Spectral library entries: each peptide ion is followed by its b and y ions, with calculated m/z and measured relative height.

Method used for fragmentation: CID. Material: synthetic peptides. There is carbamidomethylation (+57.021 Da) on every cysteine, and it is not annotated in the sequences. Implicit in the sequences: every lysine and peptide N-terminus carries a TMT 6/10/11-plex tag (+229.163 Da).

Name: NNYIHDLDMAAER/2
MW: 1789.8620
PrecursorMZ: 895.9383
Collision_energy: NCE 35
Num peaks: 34
344.213 60 b1
375.199 20 y3
403.197 10 y7++
446.236 30 y4
458.256 140 b2
493.748 60 b6++
529.240 10 y9++
550.290 20 b7++
577.276 999 y5
585.782 20 y10++
607.804 240 b8++
621.319 380 b3
667.314 20 y11++
673.324 110 b9++
692.303 120 y6
708.843 180 b10++
724.335 30 y12++
734.403 430 b4
744.361 30 b11++
805.387 869 y7
808.882 120 b12++
871.462 170 b5
920.414 220 y8
986.489 779 b6
1057.473 470 y9
1099.573 80 b7
1170.557 180 y10
1214.600 729 b8
1333.620 70 y11
1345.641 40 b9
1416.678 30 b10
1447.663 60 y12
1487.715 20 b11
1616.758 140 b12

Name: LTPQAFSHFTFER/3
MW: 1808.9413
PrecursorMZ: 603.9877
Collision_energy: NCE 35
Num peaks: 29
175.119 50 y1
226.119 80 y3++
304.162 20 y2
343.254 100 b1
418.706 440 y6++
444.302 430 b2
451.230 120 y3
462.222 230 y7++
535.756 240 y8++
541.355 40 b3
552.278 669 y4
556.309 320 b8++
571.275 170 y9++
629.843 180 b9++
635.304 20 y10++
669.413 410 b4
680.367 180 b10++
683.831 80 y11++
699.346 999 y5
734.354 60 y12++
740.450 709 b5
753.901 90 b11++
818.422 450 b12++
836.405 440 y6
887.519 300 b6
923.437 430 y7
974.551 330 b7
1070.505 120 y8
1141.542 70 y9

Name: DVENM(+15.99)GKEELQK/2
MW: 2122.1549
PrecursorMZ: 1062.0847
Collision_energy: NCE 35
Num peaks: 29
345.197 90 b1
376.276 130 y1
444.266 50 b2
504.334 110 y2
573.308 170 b3
616.884 30 y6++
617.418 220 y3
645.395 50 y7++
687.351 150 b4
718.913 10 y8++
746.461 170 y4
753.879 20 b9++
775.934 120 y9++
834.386 50 b5
840.456 40 y10++
874.451 90 b11++
875.504 120 y5
889.990 999 y11++
1232.761 50 y6
1248.666 60 b7
1289.783 190 y7
1377.708 110 b8
1436.818 40 y8
1506.751 130 b9
1550.861 90 y9
1619.835 70 b10
1679.904 30 y10
1747.894 110 b11
1778.972 60 y11

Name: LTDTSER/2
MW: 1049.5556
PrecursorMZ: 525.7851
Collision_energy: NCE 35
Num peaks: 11
175.119 70 y1
343.254 50 b1
391.194 10 y3
444.302 30 b2
492.241 999 y4
559.329 619 b3
607.268 20 y5
660.377 50 b4
708.316 70 y6
747.409 50 b5
876.451 160 b6

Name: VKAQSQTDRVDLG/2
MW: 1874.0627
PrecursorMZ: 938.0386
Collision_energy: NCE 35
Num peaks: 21
329.239 10 b1
559.320 120 y5
601.369 10 b7++
658.882 50 b8++
686.497 40 b2
736.933 90 b9++
757.534 30 b3
773.923 20 y12++
775.394 20 y7
786.467 50 b10++
843.981 999 b11++
885.592 30 b4
900.523 90 b12++
903.453 10 y8
972.624 10 b5
990.485 20 y9
1100.683 20 b6
1118.544 10 y10
1189.581 40 y11
1316.757 160 b8
1546.839 20 y12

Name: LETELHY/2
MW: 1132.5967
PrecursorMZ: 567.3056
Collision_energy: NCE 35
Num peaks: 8
319.140 230 y2
432.224 200 y3
472.297 50 b2
476.769 749 b6++
662.314 20 y5
702.387 470 b4
815.471 999 b5
952.530 20 b6

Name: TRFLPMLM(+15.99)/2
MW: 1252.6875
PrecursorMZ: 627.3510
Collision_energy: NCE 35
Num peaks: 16
279.137 90 y2
331.218 10 b1
374.239 40 b4++
422.766 50 b5++
462.246 30 y7++
487.319 50 b2
488.286 390 b6++
507.231 240 y4
544.828 999 b7++
620.315 60 y5
634.387 30 b3
747.471 310 b4
767.383 10 y6
923.484 20 y7
975.565 220 b6
1088.649 190 b7

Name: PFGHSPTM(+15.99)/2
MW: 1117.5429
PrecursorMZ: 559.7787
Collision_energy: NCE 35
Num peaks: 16
166.053 50 y1
267.101 90 y2
334.690 30 b4++
364.154 569 y3
378.206 70 b5++
426.732 70 b6++
451.186 330 y4
474.291 50 b2
477.256 460 b7++
531.313 170 b3
588.245 10 y5
645.266 10 y6
668.372 470 b4
755.404 999 b5
852.457 20 b6
953.504 60 b7

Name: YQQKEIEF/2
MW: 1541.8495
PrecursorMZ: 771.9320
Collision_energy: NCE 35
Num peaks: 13
393.234 90 b1
503.808 100 b4++
521.292 90 b2
568.329 839 b5++
624.871 699 b6++
649.351 70 b3
689.393 999 b7++
894.513 90 y5
1006.609 20 b4
1022.572 70 y6
1135.651 20 b5
1150.631 110 y7
1248.735 20 b6

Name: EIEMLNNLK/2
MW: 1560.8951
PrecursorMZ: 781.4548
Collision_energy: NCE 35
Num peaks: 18
359.213 609 b1
376.276 519 y1
472.297 390 b2
489.360 300 y2
545.810 20 y7++
601.339 999 b3
602.352 220 y8++
603.403 360 y3
717.446 769 y4
732.380 749 b4
830.530 569 y5
845.464 569 b5
959.507 330 b6
961.570 759 y6
1073.550 480 b7
1090.613 599 y7
1186.634 390 b8
1203.697 490 y8